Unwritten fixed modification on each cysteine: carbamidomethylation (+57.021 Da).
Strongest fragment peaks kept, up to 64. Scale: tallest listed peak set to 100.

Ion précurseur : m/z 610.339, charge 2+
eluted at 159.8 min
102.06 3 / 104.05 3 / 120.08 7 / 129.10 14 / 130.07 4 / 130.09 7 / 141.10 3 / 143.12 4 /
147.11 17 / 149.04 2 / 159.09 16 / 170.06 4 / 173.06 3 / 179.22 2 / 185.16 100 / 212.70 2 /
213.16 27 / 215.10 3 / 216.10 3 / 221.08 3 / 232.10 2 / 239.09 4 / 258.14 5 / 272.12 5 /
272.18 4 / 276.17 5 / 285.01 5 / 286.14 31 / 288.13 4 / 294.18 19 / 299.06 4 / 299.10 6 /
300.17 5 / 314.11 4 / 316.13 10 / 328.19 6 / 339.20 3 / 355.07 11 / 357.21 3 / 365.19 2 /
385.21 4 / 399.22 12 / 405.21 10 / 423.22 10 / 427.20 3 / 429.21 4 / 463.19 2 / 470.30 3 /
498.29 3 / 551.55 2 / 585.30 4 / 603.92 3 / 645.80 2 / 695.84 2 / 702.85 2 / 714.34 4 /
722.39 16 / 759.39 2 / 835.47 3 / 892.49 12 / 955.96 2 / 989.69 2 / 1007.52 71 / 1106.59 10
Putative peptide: LVDGLIWEFK - 99%
Bond coverage: 8 of 9; Precursor neutral mass: 1218.663 Da; Order taken from the database: I6-W7
Peak labels: 102.06 E immonium, 120.08 F immonium, 129.10 y1-H2O, 130.09 y1-NH3, 147.11 y1, 159.09 W immonium, 173.06 DG internal, 185.16 a2, 213.16 b2, 215.10 VD internal, 272.12 VDG internal, 272.18 IW-CO internal, 276.17 y2-H2O, 286.14 DGL internal, 288.13 WE-CO internal, 294.18 y2, 300.17 IW internal, 316.13 WE internal, 328.19 b3, 357.21 a4, 385.21 b4, 399.22 DGLI internal, 405.21 y3-H2O, 423.22 y3, 429.21 IWE internal, 463.19 WEF internal, 470.30 a5, 498.29 b5, 722.39 y5, 835.47 y6, 892.49 y7, 1007.52 y8, 1106.59 y9

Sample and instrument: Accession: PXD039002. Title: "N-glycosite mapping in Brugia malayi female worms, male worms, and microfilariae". Origin (species): Brugia malayi. The sample: material: whole worms; time: adult male; treatment: PNGase F deglycosylation in 18O water; extract: total tryptic peptides (no enrichment). Protease: trypsin. Analysis was carried out on Q Exactive.